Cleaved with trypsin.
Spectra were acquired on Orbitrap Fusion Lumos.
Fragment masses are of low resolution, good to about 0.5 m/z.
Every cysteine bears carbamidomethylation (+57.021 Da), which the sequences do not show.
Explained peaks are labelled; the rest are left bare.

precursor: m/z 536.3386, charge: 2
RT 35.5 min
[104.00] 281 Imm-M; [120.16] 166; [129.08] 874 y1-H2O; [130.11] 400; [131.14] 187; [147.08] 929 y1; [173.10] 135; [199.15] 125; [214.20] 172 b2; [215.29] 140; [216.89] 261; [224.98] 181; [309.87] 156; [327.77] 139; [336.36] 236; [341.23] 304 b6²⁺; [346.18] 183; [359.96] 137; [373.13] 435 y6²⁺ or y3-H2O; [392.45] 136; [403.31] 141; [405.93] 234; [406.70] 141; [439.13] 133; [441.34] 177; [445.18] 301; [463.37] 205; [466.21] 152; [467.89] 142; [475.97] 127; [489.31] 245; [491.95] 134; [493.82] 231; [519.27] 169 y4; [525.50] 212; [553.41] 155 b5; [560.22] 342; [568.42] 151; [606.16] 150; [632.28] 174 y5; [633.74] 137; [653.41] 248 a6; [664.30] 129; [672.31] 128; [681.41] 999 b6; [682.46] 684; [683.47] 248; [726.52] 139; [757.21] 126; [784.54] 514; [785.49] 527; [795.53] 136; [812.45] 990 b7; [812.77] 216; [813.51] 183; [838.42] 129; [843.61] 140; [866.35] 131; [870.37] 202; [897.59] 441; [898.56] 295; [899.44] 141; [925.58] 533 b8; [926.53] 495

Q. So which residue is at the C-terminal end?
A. Lysine (K).

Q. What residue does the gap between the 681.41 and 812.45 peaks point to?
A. That is a gap of 131.04, so it matches methionine (M) (residue mass 131.04).

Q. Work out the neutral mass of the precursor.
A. 1070.663 Da, obtained as 2 × (m/z − 1.00728).

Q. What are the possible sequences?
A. GRLLIQMLK (prob. 0.98)

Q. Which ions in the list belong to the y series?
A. y1, y4 and y5.

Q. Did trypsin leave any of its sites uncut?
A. Total missed: 1 (after R2).

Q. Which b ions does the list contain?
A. b2, b5, b6, b7 and b8.

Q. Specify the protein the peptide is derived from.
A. Small ribosomal subunit protein uS2c (rps2-1, O47027), residues 481 to 489; it is shared, with other genes numbering 1.